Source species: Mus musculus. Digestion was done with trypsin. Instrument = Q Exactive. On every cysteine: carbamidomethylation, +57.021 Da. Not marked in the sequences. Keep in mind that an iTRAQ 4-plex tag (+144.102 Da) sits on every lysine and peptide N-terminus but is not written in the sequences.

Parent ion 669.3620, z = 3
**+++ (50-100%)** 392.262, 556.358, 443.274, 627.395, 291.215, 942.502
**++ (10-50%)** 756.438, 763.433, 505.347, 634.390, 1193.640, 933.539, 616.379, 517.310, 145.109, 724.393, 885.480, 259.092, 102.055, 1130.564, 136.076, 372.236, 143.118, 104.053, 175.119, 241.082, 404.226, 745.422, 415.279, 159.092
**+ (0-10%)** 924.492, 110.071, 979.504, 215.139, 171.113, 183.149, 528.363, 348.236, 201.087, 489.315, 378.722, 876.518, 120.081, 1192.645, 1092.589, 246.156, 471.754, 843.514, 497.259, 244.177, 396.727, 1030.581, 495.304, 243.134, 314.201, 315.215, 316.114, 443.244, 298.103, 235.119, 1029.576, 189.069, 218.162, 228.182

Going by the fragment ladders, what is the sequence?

For precursor m/z 669.3620 and charge 3+: neutral mass 2005.064 Da.

y ladder as read from the C-terminus, with water plus a proton (19.018) as the base:
y1 291.215: +272.197 = K(+144.10)
y2 392.262: +101.047 = T
y3 505.347: +113.085 = L/I
y4 634.390: +129.043 = E
y5 763.433: +129.043 = E
y6 876.518: +113.085 = L/I
y7 933.539: +57.021 = G
What is left from the last y ion to MH+: 1072.53 = residues left unassigned

From a start of one proton (1.007), the b ions read from the N-terminal end:
b1 244.177: +243.170 = V with the terminal +144.10
b2 315.215: +71.038 = A
b3 372.236: +57.021 = G
b4 443.274: +71.038 = A
b5 556.358: +113.084 = L/I
b6 627.395: +71.037 = A
b7 756.438: +129.043 = E
b8 885.480: +129.042 = E
b9 942.502: +57.022 = G
b11 1130.564: +188.062 = perhaps G + M, or S + T (order unknown)

From b 942.502, y 933.539 and the neutral mass: 131.04 = M

The spectrum matches VAGALAEEGMGLEEITK, whose calculated mass is 2005.065 Da. The steps do not tell L from I, so the letters chosen there are not shown by the ladders.

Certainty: 99%
Peak labels:
ion	m/z
y1	291.22
y2	392.26
y3	505.35
y4	634.39
y5	763.43
y6	876.52
y7	933.54
b1	244.18
b2	315.22
b3	372.24
b4	443.27
b5	556.36
b6	627.40
b7	756.44
b8	885.48
b9	942.50
b11	1130.56
y4-H2O	616.38
y5-H2O	745.42
b9-H2O	924.49
a4	415.28
a5	528.36
internal GL-CO	143.12
internal GL	171.11
internal GM	189.07
internal AE	201.09
internal IT	215.14
internal EE-H2O	241.08
internal LE	243.13
internal EE	259.09
internal EEG-H2O	298.10
internal EEG	316.11
E immonium	102.06
M immonium	104.05
tag ion	145.11